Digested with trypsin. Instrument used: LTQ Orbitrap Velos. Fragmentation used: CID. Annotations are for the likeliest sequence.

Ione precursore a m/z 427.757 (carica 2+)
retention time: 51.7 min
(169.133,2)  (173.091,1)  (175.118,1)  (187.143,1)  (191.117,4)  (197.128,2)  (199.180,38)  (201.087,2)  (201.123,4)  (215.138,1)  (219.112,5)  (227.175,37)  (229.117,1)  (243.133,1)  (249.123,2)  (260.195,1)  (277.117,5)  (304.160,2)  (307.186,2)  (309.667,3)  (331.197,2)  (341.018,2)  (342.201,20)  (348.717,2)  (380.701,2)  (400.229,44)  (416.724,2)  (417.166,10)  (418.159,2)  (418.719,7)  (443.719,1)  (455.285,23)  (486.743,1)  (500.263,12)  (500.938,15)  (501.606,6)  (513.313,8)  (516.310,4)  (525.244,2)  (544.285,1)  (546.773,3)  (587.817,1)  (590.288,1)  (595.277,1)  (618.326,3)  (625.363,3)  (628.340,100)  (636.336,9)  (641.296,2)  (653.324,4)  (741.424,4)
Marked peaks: y1 +R 175.118; y3 +PQ 400.229; y4 +I 513.313; y5 +D 628.340; y6 +L 741.424; b2 +IL 227.175; b3 +D 342.201; b4 +I 455.285; a2 199.180; LD-CO internal 201.123; LD internal 229.117
Match: ILDIPQR
Confidence: strong
Not ruled out: none close
Modifications: none
Monoisotopic mass: 853.5022 Da
Share of listed intensity explained: 68%
Bond coverage: 5 of 6
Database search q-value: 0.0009
Observed mass: 853.499 Da